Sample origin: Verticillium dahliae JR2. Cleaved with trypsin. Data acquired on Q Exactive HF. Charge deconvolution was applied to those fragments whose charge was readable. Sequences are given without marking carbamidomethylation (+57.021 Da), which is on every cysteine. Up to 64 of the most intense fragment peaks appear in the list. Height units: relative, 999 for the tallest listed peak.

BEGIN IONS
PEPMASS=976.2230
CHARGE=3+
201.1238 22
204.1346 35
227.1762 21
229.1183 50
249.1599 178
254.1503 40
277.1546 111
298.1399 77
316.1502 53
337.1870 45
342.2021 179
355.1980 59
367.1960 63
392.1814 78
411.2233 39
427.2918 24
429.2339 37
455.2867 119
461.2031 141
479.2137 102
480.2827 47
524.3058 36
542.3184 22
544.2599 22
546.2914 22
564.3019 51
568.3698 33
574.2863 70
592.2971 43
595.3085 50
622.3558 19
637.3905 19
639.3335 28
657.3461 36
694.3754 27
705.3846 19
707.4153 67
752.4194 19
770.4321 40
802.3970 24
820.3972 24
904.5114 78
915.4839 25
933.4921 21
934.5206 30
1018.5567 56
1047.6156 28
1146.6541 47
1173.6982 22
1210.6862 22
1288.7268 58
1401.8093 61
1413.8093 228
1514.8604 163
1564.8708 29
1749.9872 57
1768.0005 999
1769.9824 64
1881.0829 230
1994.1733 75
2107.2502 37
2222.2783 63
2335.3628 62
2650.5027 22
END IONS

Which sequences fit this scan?
YIDSIIDLLLPGVTPGIKNPIVDLYGK
ID confidence: 0.99

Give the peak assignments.
1768.0005 y17; 1881.0829 y18; 1413.8093 y13; 342.2021 internal IID; 249.1599 a2; 1514.8604 y14; 461.2031 b4-H2O; 455.2867 internal IIDL; 277.1546 b2; 479.2137 b4; 392.1814 b3; 904.5114 y8; 298.1399 internal IDS-H2O; 1994.1733 y19; 574.2863 b5-H2O; 707.4153 y13^2; 2222.2783 y21; 367.1960 y3; 2335.3628 y22; 355.1980 internal PGVT; 1749.9872 y17-H2O; 1018.5567 y9; 316.1502 internal IDS; 564.3019 a5; 595.3085 y5; 229.1183 internal ID; 1146.6541 y10; 480.2827 y4; 592.2971 b5; 254.1503 internal PGV; 429.2339 internal IDSI; 2107.2502 y20; 204.1346 y2; 694.3754 y6; 915.4839 b8-H2O; 802.3970 b7-H2O; 201.1238 internal SI; 2650.5027 y25; 933.4921 b8; 227.1762 internal II; 705.3846 b6

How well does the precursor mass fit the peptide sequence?
By calculation the m/z is 976.2228, which means an error of +0.2 ppm.

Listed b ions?
b2, b3, b4, b5, b6 and b8.

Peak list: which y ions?
y2, y3, y4, y5, y6, y8, y9, y10, y13, y14, y17, y18, y19, y20, y21, y22 and y25.